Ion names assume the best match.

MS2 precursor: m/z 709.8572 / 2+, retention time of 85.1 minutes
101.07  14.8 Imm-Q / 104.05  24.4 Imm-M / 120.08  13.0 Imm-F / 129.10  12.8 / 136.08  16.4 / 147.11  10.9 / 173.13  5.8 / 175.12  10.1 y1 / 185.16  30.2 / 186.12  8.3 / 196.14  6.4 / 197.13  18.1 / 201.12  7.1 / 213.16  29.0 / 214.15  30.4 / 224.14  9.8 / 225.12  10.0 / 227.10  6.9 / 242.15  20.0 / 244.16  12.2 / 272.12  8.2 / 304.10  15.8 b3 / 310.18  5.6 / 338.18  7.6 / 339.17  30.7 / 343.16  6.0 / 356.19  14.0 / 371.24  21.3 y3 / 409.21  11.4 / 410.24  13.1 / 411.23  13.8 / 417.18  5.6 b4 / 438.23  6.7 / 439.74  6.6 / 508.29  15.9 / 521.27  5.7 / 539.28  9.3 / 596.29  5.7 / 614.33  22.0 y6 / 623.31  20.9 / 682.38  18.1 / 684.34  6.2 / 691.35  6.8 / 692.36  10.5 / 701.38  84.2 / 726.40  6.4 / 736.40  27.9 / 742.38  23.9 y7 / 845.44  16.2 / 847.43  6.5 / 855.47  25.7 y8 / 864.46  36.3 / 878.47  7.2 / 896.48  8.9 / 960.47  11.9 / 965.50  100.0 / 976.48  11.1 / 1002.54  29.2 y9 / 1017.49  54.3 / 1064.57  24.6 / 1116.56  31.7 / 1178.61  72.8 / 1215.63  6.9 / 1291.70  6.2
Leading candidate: GDMLFLQGADPVR
Confidence in the match: 0.99
Explained intensity: 18% | Bond coverage: 7 of 12 | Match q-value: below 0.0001
Looks chimeric with: IVISQANSTVVGDYGTITYK [z=3] - 147.11 [y1] | 213.16 [b2] | 310.18 [y2] | 411.23 [y3] | 682.38 [y6] | 845.44 [y7] | 960.47 [y8] | 1017.49 [y9] | 1116.56 [y10] | 1215.63 [y11]

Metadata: The protease used was trypsin. The mass spectrometer used was Orbitrap Exploris 480, with HCD as the fragmentation method.